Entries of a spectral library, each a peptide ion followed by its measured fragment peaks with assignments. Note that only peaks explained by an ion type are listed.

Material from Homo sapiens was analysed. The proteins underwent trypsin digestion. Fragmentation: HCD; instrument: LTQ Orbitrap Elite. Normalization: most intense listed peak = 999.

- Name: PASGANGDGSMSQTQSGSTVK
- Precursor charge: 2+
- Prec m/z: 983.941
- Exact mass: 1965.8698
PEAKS
129.102 | 133 <y1-18>
141.102 | 401 <a2>
147.113 | 330 <y1>
169.097 | 471 <b2>
246.180 | 218 <y2>
256.129 | 432 <b3>
295.140 | 120 <b4-18>
313.152 | 281 <b4>
330.139 | 130 <int(SGAN)>
347.229 | 222 <y3>
356.196 | 281 <a5>
366.177 | 140 <b5-18>
384.189 | 387 <b5>
434.260 | 140 <y4>
481.206 | 216 <b6-17>
491.281 | 414 <y5>
498.233 | 292 <b6>
578.315 | 682 <y6>
652.272 | 127 <b8-18>
653.248 | 143 <b8-17>
670.279 | 698 <b8>
689.348 | 125 <y7-17>
706.374 | 298 <y7>
807.422 | 725 <y8>
890.889 | 120 <y19-18^2>
899.891 | 215 <y19^2>
935.475 | 357 <y9>
974.940 | 756 <precursor-18^2>
1022.513 | 971 <y10>
1153.550 | 507 <y11>
1240.576 | 321 <y12>
1297.606 | 999 <y13>
1389.567 | 123 <b15>
1412.639 | 327 <y14>
1469.657 | 923 <y15>
1583.702 | 546 <y16>
1711.753 | 209 <y18>
1798.783 | 220 <y19>
Estimated confidence: 98%